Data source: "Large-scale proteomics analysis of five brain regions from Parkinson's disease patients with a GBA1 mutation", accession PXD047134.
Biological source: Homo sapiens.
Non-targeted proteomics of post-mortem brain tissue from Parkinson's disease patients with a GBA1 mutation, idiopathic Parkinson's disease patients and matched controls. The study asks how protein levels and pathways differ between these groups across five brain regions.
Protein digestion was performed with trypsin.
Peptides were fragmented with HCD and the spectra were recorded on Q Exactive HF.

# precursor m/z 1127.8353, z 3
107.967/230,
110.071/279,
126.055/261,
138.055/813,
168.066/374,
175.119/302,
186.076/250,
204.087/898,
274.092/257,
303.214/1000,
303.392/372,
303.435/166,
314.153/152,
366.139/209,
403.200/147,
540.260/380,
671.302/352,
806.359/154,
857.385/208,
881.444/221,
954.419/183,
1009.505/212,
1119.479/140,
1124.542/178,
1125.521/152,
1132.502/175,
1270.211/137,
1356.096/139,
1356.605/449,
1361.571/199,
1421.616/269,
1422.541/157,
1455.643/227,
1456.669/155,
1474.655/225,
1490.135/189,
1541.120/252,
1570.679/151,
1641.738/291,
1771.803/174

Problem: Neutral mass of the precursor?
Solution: 3380.484 Da, i.e. (m/z − 1.00728) × 3.

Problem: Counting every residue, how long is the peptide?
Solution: The peptide is 29 residues long.

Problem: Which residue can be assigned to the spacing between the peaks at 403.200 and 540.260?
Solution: Taking the difference yields 137.060, in agreement with histidine (H), residue mass 137.059.

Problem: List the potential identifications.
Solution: MTVAHMWFDNQIHEADTTEDQSGATFDKR (confidence 0.99)

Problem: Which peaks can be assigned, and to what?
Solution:
175.119  y1
303.214  y2
881.444  y8
1009.505  y9
1124.542  y10
1455.643  y13
1570.679  y14
1641.738  y15
954.419  y17++
1356.096  y23++
1421.616  y24++
1490.135  y25++
403.200  b4
540.260  b5
671.302  b6
857.385  b7
1119.479  b9
1361.571  b11
1474.655  b12
806.359  b13++
314.153  b3-H2O
1456.669  b12-H2O
110.071  Imm-H

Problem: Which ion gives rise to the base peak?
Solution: The peak at m/z 303.214 comes from y2, that is, the last 2 residues (KR), charge 1+.

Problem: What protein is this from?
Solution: Sodium/potassium-transporting ATPase subunit alpha-2 (ATP1A2, P50993), residues 384 to 412.

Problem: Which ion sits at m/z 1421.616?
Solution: The ion observed at m/z 1421.616 is y24++. It represents the last 24 residues (MWFDNQIHEADTTEDQSGATFDKR), charge 2+.